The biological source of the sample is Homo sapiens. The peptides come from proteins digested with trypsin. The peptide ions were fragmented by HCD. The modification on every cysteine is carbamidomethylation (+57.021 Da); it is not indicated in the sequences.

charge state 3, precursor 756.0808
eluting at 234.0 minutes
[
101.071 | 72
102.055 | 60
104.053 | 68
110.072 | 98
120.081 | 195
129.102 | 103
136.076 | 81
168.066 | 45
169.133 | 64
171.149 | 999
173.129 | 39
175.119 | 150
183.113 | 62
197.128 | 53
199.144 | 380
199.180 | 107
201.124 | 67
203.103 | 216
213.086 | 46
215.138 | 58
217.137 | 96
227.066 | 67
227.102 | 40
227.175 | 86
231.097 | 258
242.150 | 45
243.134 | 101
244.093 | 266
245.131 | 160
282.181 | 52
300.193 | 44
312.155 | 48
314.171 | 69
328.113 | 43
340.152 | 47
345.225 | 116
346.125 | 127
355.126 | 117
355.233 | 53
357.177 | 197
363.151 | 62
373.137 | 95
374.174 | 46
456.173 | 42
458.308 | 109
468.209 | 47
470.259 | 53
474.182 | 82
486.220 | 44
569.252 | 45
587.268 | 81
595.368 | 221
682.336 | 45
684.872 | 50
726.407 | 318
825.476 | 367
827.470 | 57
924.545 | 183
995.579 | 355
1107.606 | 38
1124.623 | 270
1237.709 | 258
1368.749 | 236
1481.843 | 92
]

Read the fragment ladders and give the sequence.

Neutral mass 2265.221 Da (precursor m/z 756.0808, 3+).

y series, reading in from the C-terminus, initial value water plus a proton (19.018):
y1 175.119: +156.101 = R
y3 345.225: +170.106 = a gap that could be A + V, or G + L/I
y4 458.308: +113.083 = L/I
y5 595.368: +137.060 = H
y6 726.407: +131.039 = M
y7 825.476: +99.069 = V
y8 924.545: +99.069 = V
y9 995.579: +71.034 = A
y10 1124.623: +129.044 = E
y11 1237.709: +113.086 = L/I
y12 1368.749: +131.040 = M
y13 1481.843: +113.094 = L/I
Remaining mass between the last y ion and MH+: 784.38 = a stretch that the mass alone does not identify

b ions: N-terminus first, starting mass one proton (1.007):
b2 199.144: +198.137 = a mass that would fit V + V
b3 300.193: +101.049 = T

Given the precursor mass, the b ion at 300.193 and the y ion at 1481.843 break bonds that are 485.20 apart: a stretch that the mass alone does not identify

Result: <198.137>T<485.20>LMLEAVVMHL<170.106>R, incomplete where a mass is shown. Read L as L or I.

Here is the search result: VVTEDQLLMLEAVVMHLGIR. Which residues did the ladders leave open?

The gap of 198.137 is VV, calculated 198.137.
The gap of 485.20 is EDQL, calculated 485.212.
The gap of 170.106 is GI, calculated 170.106.
Total: 2265.222 Da calculated, 2265.221 Da from the precursor.

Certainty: almost certain, 99%
Ions assigned: 175.119 y1, 345.225 y3, 458.308 y4, 595.368 y5, 726.407 y6, 825.476 y7, 924.545 y8, 995.579 y9, 1124.623 y10, 1237.709 y11, 1368.749 y12, 684.872 y12^2, 1481.843 y13, 199.144 b2, 300.193 b3, 1107.606 y10-17, 282.181 b3-18, 171.149 a2, 173.129 int(VT-28), 183.113 int(VT-18), 199.180 int(LL-28), 201.124 int(VT), 203.103 int(TE-28), 213.086 int(TE-18), 215.138 int(LE-28), 217.137 int(LM-28), 227.175 int(LL), 231.097 int(TE), 242.150 int(QL), 243.134 int(LE), 244.093 int(DQ), 245.131 int(LM), 314.171 int(LEA), 328.113 int(TED-18), 346.125 int(TED), 355.126 int(EDQ-18), 355.233 int(QLL), 357.177 int(DQL), 373.137 int(EDQ), 374.174 int(MLE), 470.259 int(DQLL), 474.182 int(TEDQ), 486.220 int(EDQL), 101.071 Q immonium, 102.055 E immonium, 104.053 M immonium, 110.072 H immonium